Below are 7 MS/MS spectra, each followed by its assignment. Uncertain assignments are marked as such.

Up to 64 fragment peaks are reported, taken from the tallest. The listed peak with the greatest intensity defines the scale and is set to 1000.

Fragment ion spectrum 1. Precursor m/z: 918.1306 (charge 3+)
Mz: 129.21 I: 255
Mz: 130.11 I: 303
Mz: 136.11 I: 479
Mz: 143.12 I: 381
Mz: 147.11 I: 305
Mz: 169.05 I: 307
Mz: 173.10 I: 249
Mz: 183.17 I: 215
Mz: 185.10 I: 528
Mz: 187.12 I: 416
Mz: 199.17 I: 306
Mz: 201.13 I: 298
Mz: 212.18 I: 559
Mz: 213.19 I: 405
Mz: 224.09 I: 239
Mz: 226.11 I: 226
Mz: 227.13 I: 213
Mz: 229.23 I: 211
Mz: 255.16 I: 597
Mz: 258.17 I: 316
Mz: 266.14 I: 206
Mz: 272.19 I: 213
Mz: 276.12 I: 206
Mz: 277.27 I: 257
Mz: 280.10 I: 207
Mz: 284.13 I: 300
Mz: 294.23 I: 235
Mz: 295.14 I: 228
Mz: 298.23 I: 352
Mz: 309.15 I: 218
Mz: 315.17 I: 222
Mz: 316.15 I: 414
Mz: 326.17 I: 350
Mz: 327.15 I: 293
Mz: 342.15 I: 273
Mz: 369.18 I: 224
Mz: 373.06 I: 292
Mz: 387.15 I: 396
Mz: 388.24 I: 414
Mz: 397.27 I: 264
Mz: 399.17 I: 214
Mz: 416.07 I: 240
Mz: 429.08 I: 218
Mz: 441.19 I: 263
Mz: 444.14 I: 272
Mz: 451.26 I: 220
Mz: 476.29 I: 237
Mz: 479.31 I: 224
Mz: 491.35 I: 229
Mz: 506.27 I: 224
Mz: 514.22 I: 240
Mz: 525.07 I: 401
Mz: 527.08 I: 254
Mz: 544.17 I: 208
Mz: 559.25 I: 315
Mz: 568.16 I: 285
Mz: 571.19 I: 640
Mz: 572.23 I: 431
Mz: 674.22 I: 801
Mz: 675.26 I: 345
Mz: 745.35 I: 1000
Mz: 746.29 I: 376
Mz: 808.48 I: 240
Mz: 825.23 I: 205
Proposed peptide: none found

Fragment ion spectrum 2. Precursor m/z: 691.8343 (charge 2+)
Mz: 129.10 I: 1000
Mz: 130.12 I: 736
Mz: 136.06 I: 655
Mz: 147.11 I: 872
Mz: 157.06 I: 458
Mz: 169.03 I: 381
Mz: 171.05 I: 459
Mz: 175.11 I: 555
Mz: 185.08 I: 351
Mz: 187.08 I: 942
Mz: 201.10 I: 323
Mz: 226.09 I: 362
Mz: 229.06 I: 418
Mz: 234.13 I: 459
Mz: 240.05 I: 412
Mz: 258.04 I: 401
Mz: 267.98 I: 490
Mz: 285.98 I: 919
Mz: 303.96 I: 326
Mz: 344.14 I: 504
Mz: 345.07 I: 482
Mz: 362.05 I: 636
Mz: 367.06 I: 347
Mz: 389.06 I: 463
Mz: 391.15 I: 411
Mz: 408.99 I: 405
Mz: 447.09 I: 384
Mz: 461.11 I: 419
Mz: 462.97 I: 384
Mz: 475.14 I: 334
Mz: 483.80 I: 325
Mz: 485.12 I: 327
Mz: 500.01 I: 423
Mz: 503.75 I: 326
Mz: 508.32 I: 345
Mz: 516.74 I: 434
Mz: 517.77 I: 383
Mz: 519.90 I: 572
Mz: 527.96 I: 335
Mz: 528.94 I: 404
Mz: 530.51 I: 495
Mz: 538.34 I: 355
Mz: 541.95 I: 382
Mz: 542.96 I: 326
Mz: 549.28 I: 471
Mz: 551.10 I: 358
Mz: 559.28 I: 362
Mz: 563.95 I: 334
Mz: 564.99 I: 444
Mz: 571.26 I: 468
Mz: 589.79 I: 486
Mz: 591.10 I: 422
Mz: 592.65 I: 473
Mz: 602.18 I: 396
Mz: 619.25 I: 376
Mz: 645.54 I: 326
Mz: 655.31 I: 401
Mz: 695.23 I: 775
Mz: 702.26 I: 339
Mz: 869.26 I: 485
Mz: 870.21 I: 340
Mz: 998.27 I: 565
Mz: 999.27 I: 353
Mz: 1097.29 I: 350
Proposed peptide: no reliable match

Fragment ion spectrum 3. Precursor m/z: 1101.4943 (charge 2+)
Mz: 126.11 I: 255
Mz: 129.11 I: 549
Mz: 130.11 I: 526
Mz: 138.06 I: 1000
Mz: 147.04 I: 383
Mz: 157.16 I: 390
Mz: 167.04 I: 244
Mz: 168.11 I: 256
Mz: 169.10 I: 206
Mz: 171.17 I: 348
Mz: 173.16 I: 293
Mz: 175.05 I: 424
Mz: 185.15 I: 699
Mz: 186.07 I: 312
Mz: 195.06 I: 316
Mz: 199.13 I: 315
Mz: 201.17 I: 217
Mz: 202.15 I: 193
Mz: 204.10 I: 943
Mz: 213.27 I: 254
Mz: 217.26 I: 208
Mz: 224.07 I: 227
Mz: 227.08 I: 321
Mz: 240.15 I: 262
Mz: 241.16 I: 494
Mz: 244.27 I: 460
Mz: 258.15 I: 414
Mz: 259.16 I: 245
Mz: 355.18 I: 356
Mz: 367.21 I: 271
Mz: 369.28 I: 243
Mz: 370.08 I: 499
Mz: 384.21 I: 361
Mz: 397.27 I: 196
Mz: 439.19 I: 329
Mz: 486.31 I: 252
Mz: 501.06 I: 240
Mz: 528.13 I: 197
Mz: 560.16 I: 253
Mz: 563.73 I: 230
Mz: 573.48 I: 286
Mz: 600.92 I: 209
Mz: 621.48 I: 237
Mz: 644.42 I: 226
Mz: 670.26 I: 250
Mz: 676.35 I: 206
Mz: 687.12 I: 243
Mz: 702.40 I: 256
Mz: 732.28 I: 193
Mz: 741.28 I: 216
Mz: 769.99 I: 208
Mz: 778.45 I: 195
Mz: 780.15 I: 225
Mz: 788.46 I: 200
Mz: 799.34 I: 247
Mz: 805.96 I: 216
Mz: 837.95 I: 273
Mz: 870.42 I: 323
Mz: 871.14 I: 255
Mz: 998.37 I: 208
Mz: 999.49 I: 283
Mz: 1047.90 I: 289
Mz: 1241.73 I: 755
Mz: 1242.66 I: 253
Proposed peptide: EQY[+79.9663]VKAAEEIPVRT[+79.9663]HDR selected as M+1 [0.99]
Modifications: phosphorylation on Y3 and phosphorylation on T14
Molecular formula: C88H143N27O35P2
Calculated mass: 2199.9715 Da
Fragment assignments: y1-H2O at 157.16 | y1 at 175.05 | b2-H2O at 240.15 | b2-NH3 at 241.16 | b2 at 258.15 | b3 at 501.06 | b10²⁺ at 621.48 | b6 at 799.34 | b7 at 870.42 | b8 at 999.49 | b10 at 1241.73 | b10 isotope at 1242.66

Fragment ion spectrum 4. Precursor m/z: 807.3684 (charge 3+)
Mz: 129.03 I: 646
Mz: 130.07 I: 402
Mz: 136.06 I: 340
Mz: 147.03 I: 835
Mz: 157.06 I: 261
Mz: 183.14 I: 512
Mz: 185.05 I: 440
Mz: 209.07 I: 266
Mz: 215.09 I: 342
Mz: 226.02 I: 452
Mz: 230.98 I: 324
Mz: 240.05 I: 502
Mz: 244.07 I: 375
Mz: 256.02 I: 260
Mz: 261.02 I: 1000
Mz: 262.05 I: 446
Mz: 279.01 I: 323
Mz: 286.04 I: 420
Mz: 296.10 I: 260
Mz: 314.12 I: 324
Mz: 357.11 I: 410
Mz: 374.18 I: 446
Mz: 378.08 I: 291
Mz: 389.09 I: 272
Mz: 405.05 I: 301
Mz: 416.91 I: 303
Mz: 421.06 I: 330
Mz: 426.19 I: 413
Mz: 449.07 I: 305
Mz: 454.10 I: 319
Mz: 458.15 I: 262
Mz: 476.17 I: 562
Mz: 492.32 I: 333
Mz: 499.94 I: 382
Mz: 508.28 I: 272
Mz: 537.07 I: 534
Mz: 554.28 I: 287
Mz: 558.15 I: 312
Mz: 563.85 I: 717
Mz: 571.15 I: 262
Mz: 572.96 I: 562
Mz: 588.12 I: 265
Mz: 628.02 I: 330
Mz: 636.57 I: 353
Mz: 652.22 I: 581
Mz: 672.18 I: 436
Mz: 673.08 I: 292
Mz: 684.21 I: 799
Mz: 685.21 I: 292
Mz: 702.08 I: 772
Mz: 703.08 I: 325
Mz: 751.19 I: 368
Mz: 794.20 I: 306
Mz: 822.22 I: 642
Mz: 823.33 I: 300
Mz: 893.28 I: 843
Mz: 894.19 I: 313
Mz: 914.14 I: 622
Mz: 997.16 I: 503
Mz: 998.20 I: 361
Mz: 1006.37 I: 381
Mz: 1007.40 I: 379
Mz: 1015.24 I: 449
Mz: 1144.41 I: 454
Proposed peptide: no reliable match

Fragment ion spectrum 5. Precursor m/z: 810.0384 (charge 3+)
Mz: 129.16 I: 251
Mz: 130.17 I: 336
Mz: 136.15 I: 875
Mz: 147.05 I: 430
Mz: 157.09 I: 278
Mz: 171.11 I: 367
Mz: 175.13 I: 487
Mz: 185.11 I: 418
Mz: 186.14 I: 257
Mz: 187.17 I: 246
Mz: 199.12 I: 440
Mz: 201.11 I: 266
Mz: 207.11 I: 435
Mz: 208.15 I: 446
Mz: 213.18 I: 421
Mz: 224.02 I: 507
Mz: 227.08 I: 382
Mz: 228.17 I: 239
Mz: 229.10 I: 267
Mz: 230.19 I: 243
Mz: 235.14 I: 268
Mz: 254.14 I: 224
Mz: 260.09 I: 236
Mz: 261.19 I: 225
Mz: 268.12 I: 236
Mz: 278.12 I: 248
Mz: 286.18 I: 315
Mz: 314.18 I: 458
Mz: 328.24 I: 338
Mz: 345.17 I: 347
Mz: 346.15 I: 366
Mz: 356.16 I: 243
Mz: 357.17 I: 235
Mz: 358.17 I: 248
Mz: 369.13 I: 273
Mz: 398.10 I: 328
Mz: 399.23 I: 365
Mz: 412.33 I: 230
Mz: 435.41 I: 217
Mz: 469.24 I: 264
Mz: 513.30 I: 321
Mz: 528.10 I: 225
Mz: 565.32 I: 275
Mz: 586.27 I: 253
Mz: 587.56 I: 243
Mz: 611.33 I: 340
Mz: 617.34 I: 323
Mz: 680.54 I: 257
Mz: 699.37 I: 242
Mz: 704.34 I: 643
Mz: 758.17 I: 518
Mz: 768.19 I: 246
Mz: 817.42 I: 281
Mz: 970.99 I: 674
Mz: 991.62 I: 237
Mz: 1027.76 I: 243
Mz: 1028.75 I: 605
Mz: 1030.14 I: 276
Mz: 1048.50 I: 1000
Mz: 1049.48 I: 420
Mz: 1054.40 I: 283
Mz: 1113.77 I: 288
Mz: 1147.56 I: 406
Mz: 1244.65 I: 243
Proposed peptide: FLHDPSAT[+79.9663]QGFVGCALSSNIQR [0.75]; FLHDPS[+79.9663]ATQGFVGCALSSNIQR [0.25]
The site of the modification is ambiguous.
Fragment assignments under the best match: y1-H2O at 157.09 | y1 at 175.13 | b3 or y3-H2O at 398.10 | b4 at 513.30 | y11-H2O²⁺ at 565.32 | y5 at 617.34 | y6 at 704.34 | b7 at 768.19 | y7 at 817.42 | y9 at 991.62 | y10 at 1048.50 | y10 isotope at 1049.48 | b20-H2O²⁺ at 1054.40 | y11 at 1147.56

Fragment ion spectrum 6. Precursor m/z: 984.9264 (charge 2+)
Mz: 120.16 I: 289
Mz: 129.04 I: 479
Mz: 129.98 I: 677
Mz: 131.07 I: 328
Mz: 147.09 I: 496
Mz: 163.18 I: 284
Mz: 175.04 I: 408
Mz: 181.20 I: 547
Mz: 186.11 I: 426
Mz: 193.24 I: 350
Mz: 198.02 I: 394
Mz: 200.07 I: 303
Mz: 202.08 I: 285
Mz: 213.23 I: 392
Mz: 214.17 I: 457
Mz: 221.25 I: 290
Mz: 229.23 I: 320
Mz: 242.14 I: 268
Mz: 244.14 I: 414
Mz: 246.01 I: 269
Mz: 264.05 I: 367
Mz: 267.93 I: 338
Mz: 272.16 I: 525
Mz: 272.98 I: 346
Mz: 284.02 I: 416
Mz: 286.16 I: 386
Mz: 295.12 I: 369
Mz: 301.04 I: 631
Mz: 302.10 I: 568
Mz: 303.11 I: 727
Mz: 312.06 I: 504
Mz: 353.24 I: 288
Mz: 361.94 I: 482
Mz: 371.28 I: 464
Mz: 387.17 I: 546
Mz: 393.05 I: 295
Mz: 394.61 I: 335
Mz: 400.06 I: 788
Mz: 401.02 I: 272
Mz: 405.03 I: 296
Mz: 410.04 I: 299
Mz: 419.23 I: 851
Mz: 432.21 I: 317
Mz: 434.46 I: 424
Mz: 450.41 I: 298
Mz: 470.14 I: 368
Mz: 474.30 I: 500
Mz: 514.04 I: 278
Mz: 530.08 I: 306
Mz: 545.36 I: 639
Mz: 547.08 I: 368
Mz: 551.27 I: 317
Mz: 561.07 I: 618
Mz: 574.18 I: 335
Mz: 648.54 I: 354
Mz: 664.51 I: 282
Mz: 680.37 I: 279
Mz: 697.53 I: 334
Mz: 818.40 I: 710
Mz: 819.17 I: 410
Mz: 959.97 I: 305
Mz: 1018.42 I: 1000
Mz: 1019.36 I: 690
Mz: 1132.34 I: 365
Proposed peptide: none found

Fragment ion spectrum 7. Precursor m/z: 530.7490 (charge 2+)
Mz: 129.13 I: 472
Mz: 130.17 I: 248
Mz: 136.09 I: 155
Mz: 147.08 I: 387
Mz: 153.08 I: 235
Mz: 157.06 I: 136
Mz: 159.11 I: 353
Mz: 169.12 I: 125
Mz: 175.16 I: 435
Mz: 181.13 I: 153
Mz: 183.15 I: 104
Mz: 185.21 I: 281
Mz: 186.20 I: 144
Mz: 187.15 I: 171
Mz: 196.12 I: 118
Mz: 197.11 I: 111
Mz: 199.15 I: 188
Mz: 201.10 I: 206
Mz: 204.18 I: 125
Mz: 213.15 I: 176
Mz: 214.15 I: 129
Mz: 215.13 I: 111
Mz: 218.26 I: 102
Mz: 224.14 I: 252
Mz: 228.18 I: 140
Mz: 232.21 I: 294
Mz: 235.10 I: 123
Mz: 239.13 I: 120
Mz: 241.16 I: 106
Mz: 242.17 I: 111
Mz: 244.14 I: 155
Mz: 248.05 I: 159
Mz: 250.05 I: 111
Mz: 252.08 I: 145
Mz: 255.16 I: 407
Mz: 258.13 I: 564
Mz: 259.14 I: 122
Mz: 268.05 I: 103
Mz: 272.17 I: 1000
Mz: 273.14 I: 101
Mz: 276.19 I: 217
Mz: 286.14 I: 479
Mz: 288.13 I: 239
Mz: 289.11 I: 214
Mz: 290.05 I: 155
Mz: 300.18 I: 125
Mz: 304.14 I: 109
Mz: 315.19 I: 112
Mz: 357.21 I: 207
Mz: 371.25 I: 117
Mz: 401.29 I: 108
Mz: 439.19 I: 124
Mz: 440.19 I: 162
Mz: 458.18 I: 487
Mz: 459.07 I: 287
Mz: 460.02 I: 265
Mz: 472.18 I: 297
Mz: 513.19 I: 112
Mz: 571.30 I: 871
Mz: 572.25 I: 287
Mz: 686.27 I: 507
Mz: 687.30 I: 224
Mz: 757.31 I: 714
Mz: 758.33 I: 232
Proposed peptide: unassigned

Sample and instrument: Organism: Mus musculus. Mass spectrometer: Orbitrap Fusion Lumos. MS2 resolution: low (0.5 m/z tolerance).